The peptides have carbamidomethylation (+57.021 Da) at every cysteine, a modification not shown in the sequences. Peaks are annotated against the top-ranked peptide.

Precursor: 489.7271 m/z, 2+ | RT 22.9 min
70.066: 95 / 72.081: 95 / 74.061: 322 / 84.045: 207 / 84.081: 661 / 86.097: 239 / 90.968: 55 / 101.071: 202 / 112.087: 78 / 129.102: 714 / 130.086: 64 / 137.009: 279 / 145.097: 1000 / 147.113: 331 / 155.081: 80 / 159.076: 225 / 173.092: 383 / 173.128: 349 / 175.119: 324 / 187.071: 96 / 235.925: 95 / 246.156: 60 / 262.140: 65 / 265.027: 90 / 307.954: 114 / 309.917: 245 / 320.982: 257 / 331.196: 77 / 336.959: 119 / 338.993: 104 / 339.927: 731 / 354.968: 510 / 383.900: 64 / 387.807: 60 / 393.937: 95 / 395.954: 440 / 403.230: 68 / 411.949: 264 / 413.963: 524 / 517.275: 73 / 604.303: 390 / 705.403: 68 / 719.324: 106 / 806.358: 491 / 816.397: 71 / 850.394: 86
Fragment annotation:
175.119,y1 +R
403.230,y3 +LD
517.275,y4 +N
604.303,y5 +S
719.324,y6 +D
806.358,y7 +S
173.092,b2 +TA
155.081,b2-H2O
74.061,a1
145.097,a2
86.097,immonium L/I
112.087,immonium R-NH3
Sequences that fit:
  TASDSNLDR - 0.99
PTMs: none
Molecular formula: C37H63N13O18
Monoisotopic mass: 977.4414 Da
Error: -1.8 ppm
Matched intensity: 32%
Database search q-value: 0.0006

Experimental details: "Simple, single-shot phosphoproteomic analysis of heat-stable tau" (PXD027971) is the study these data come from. Organisms in this study: Macaca mulatta and Rattus norvegicus. Conditions of this sample: material: dorsolateral prefrontal cortex; time: 28.6 years of age; age group: aged; extract: heat-stable fraction, total lysate (unenriched). The protein sample was treated with trypsin for digestion. The instrument was Q Exactive.